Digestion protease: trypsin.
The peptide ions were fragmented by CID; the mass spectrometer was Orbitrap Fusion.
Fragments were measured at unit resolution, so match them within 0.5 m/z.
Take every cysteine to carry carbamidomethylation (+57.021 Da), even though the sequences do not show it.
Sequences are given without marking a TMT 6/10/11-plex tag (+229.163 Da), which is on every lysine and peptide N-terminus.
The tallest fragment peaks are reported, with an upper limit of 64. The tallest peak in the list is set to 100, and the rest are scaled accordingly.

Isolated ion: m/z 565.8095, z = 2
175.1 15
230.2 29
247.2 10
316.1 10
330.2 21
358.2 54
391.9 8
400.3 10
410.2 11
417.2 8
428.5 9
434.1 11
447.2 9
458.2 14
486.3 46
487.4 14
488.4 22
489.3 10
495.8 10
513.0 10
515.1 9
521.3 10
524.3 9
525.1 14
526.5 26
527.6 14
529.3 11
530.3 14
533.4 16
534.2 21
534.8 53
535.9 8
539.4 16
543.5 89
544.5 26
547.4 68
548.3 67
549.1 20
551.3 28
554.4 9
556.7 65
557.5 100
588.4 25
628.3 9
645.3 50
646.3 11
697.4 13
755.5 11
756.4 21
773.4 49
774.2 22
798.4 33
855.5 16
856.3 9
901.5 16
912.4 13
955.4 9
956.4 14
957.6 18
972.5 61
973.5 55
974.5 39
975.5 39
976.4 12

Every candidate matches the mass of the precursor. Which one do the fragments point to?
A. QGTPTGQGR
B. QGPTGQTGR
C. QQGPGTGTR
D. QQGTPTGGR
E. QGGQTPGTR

Which one? C, QQGPGTGTR. Totals of matched b and y ions: 5 for A, 5 for B, 12 for C, 9 for D and 7 for E.

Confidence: 0.99
Fragment annotation:
175.1	y(1)
316.1	y(3)-NH3
330.2	a(1)
358.2	b(1)
417.2	y(4)-NH3
434.1	y(4)
458.2	a(2)
486.3	b(2)
487.4	b(2) iso1
556.7	parent-H2O++
588.4	y(6)
628.3	y(7)-NH3
645.3	y(7)
646.3	y(7) iso1
697.4	b(5)
756.4	y(8)-NH3
773.4	y(8)
774.2	y(8) iso1
798.4	b(6)
855.5	b(7)
856.3	b(7) iso1
956.4	b(8)